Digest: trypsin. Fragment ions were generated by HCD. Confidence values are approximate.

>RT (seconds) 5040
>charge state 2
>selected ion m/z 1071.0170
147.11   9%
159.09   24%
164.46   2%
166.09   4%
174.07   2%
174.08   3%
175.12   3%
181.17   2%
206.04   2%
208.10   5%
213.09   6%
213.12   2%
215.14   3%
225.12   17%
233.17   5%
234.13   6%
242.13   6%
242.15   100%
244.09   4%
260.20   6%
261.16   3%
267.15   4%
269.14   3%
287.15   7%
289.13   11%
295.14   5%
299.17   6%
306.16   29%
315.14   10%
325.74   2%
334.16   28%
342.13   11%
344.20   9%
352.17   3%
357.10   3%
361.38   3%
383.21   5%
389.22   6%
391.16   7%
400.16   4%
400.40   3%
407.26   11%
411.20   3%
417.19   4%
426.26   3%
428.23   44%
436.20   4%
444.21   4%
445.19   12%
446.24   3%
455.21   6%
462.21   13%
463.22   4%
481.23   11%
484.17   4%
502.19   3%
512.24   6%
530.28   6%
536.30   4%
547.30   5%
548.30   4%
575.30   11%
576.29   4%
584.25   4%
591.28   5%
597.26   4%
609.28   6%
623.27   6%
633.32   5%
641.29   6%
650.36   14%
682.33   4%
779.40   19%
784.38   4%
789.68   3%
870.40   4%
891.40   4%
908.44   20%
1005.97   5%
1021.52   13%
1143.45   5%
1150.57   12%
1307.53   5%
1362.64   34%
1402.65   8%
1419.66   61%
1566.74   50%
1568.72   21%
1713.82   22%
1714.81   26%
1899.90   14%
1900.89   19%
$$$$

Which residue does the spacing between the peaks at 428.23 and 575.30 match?
For a gap of 147.07, the match is phenylalanine (F), with residue mass 147.07.

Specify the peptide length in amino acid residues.
The peptide has 17 residues.

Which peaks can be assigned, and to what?
147.11 (y1), 260.20 (y2), 407.26 (y3), 536.30 (y4), 650.36 (y5), 908.44 (y7), 1021.52 (y8), 1150.57 (y9), 1419.66 (y12), 1566.74 (y13), 1713.82 (y14), 242.15 (b2), 428.23 (b3), 575.30 (b4), 779.40 (b6), 1362.64 (b11), 633.32 (y5-NH3), 891.40 (y7-NH3), 225.12 (b2-NH3), 411.20 (b3-NH3), 547.30 (a4), 213.09 (internal PD), 233.17 (internal FL-CO), 244.09 (internal EN), 261.16 (internal FL), 267.15 (internal FF-CO), 287.15 (internal QW-CO), 295.14 (internal FF), 306.16 (internal WF-CO), 315.14 (internal QW), 334.16 (internal WF), 342.13 (internal PDE), 352.17 (internal FFG), 391.16 (internal NEF), 455.21 (internal PDEL), 462.21 (internal QWF), 481.23 (internal WFF), 609.28 (internal QWFF), 159.09 (immonium W), 1714.81 (y14 M+1)

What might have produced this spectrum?
IQWFFGPDELEENEFLK
Match probability: 0.99

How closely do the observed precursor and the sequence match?
Theoretical m/z = 1071.0149, thus error = +1.9 ppm.